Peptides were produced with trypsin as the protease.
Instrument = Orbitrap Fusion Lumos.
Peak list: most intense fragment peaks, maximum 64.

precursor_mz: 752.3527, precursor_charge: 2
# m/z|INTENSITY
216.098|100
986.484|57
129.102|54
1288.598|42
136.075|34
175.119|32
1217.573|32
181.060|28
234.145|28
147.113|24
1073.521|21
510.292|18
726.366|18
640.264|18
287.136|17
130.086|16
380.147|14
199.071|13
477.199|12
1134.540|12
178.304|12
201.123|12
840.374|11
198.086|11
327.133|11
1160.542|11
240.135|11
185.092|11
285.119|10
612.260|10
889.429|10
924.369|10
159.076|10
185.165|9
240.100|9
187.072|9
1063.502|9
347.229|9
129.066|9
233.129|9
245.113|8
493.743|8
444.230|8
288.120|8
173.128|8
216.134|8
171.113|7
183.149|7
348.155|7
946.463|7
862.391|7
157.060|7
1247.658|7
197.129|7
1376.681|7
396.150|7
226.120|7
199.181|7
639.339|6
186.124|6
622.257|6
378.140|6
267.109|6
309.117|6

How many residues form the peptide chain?
14 residues long.

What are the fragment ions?
147.113 [y1], 234.145 [y2], 347.229 [y3], 510.292 [y4], 639.339 [y5], 726.366 [y6], 889.429 [y7], 986.484 [y8], 493.743 [y8(2+)], 1073.521 [y9], 1160.542 [y10], 1217.573 [y11], 1288.598 [y12], 216.098 [b2], 287.136 [b3], 129.102 [y1-18], 130.086 [y1-17], 216.134 [y2-18], 198.086 [b2-18], 199.071 [b2-17], 327.133 [b4-17], 129.066 [int(AG)], 173.128 [int(IS-28)], 185.092 [int(SP)], 201.123 [int(IS)], 348.155 [int(SPY)], 380.147 [int(YSE)], 477.199 [int(PYSE)], 640.264 [int(PYSEY)], 136.075 [Y immonium]

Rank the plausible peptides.
- SQAGSSPYSEYISK | very high, 99%